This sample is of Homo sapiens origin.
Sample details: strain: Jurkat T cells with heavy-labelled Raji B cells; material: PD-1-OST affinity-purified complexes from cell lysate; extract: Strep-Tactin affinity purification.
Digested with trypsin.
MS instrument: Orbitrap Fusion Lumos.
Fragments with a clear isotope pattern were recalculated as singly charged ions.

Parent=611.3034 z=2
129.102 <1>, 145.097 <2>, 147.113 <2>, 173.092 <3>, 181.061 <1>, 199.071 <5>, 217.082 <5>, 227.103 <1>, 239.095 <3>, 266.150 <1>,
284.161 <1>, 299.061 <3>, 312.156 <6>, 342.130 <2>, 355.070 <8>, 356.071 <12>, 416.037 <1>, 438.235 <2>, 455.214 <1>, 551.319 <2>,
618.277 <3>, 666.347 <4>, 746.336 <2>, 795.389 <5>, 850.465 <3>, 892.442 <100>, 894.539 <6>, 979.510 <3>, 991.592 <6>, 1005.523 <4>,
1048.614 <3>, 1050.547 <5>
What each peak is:
129.102 → y1-18
147.113 → y1
199.071 → b2-18
217.082 → b2
227.103 → internal-PE
312.156 → b3-18
342.130 → internal-PED
438.235 → y3
455.214 → internal-IPED
551.319 → y4
618.277 → internal-PEDLY
666.347 → y5
746.336 → internal-PEDLYQ
795.389 → y6
892.442 → y7
1005.523 → y8
Assignment: ESIPEDLYQK
Estimated confidence: 99%
Elemental formula: C54H84N12O20; Theoretical neutral mass: 1220.5925 Da; Error: -0.2 ppm; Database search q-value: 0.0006; Protein match: Biotin--protein ligase (HLCS, P50747); Taxon: Homo sapiens; Neutral mass: 1220.592 Da; Residues the ladder does not order: E1-S2, Y8-Q9